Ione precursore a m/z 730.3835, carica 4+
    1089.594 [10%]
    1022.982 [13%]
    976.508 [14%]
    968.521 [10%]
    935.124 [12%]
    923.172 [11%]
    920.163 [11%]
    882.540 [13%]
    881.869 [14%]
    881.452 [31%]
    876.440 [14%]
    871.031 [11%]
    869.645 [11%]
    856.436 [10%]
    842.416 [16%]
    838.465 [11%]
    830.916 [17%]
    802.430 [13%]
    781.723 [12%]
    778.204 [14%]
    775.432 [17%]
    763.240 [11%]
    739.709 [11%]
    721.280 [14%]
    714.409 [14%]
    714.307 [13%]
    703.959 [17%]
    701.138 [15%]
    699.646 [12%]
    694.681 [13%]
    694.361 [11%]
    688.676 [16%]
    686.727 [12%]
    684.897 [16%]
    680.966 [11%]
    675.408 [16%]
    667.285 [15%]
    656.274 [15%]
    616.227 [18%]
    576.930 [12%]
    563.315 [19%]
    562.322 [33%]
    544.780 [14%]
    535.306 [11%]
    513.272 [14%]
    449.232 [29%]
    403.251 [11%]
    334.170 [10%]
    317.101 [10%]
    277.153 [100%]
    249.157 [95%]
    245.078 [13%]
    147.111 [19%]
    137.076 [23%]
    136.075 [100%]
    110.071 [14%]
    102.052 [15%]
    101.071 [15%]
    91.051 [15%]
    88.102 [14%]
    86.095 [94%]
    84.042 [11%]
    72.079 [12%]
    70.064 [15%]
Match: YLGGDSFTLADLHHLPTIQYLLGSSAK as its M+1 isotope - 0.80; or other - 0.20
Observed mass: 2917.505 Da (M+1 peak)
Ions assigned: 70.064 -> imm(P) | 86.095 -> imm(L/I) | 101.071 -> imm(Q) | 110.071 -> imm(H) | 136.075 -> imm(Y) | 147.111 -> y1 | 249.157 -> a2 | 277.153 -> b2 | 334.170 -> b3 | 449.232 -> y5 | 562.322 -> y6 | 675.408 -> y7 | 838.465 -> y8 | 976.508 -> b18 2+ | 1089.594 -> y20 2+

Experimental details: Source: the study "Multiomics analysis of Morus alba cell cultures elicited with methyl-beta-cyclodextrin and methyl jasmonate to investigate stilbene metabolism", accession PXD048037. In terms of species, the sample is from Morus alba. Conditions of this sample: material: suspension culture cells; extract: total protein, phenol extraction, tryptic digest; time: 24 h. Enzyme used for proteolysis: trypsin. Mass spectrometer 6550 iFunnel Q-TOF LC/MS, fragmentation CID.